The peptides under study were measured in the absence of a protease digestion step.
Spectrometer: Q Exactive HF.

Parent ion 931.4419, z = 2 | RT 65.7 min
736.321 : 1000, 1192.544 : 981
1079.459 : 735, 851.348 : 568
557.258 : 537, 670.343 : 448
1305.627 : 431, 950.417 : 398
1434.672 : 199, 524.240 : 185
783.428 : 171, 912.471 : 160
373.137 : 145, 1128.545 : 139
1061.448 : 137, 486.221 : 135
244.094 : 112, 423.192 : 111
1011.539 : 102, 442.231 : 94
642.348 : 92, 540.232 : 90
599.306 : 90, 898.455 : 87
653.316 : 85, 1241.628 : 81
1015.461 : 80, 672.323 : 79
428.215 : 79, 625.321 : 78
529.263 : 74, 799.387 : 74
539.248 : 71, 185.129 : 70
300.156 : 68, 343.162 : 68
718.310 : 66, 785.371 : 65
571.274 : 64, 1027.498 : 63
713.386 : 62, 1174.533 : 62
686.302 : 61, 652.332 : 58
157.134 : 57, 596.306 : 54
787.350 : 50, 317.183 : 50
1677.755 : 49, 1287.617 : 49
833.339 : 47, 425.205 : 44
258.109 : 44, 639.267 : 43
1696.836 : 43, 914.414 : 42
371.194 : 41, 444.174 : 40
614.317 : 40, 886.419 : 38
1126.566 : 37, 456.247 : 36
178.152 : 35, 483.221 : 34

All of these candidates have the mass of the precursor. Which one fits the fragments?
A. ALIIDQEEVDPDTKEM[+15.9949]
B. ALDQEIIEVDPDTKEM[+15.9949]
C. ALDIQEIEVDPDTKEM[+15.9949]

Selected: B, ALDQEIIEVDPDTKEM[+15.9949]. b and y ions matched: 15 for A, 23 for B and 18 for C.

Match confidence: 99%
Labelled peaks:
  157.134 a(2)+
  185.129 b(2)+
  244.094 internal DQ
  258.109 internal QE
  300.156 b(3)+
  371.194 internal QEI
  373.137 internal DQE
  423.192 y(3)+
  428.215 b(4)+
  442.231 internal PDTK
  486.221 internal LDQE
  524.240 y(4)+
  529.263 a(5)+
  539.248 b(5)-H2O+
  540.232 y(9)++
  557.258 b(5)+
  571.274 internal PDTKE
  639.267 y(5)+
  642.348 a(6)+
  652.332 b(6)-H2O+
  653.316 y(11)++
  670.343 b(6)+
  672.323 y(6)-CH4SO+
  718.310 y(6)-H2O+
  736.321 y(6)+
  783.428 b(7)+
  787.350 y(7)-CH4SO+
  833.339 y(7)-H2O+
  851.348 y(7)+
  886.419 y(8)-CH4SO+
  912.471 b(8)+
  950.417 y(8)+
  1011.539 b(9)+
  1015.461 y(9)-CH4SO+
  1061.448 y(9)-H2O+
  1079.459 y(9)+
  1126.566 b(10)+
  1128.545 y(10)-CH4SO+
  1174.533 y(10)-H2O+
  1192.544 y(10)+
  1241.628 y(11)-CH4SO+
  1287.617 y(11)-H2O+
  1305.627 y(11)+
  1434.672 y(12)+
  1677.755 y(14)+
  1696.836 b(15)+